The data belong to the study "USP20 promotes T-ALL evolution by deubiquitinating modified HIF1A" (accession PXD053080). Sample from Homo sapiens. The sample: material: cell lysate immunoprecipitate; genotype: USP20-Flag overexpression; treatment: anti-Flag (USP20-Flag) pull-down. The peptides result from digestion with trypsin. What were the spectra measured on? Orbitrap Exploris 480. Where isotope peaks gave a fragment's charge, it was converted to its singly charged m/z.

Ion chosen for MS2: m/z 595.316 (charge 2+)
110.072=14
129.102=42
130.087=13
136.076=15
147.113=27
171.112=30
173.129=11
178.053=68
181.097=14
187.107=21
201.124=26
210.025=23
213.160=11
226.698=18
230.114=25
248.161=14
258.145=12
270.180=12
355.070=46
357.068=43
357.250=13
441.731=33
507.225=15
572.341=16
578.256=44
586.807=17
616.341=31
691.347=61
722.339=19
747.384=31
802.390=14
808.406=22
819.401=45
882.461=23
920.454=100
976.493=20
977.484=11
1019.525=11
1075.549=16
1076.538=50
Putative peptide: LGVTQIAC[Carbamidomethyl]AEK [99%]
Calculated monoisotopic mass: 1188.6173 Da
Intensity explained: 51%
Cleavages seen: 8 of 10
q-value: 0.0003
Protein's organism: Homo sapiens
Neutral mass: 1188.617 Da
Specificity: one end was not made by the enzyme
Stretches of unproven order: C8-E10
Peak assignments:
110.072=14 n/a
129.102=42 y(1)-H2O
130.087=13 y(1)-NH3
136.076=15 n/a
147.113=27 y(1)
171.112=30 b(2)
173.129=11 int. VT-CO
178.053=68 n/a
181.097=14 n/a
187.107=21 n/a
201.124=26 int. VT
210.025=23 n/a
213.160=11 n/a
226.698=18 n/a
230.114=25 int. TQ
248.161=14 n/a
258.145=12 y(2)-H2O
270.180=12 b(3)
355.070=46 n/a
357.068=43 n/a
357.250=13 n/a
441.731=33 n/a
507.225=15 y(4)
572.341=16 n/a
578.256=44 y(5)
586.807=17 p-NH3²⁺
616.341=31 n/a
691.347=61 y(6)
722.339=19 n/a
747.384=31 n/a
802.390=14 y(7)-NH3
808.406=22 n/a
819.401=45 y(7)
882.461=23 n/a
920.454=100 y(8)
976.493=20 n/a
977.484=11 n/a
1019.525=11 y(9)
1075.549=16 n/a
1076.538=50 y(10)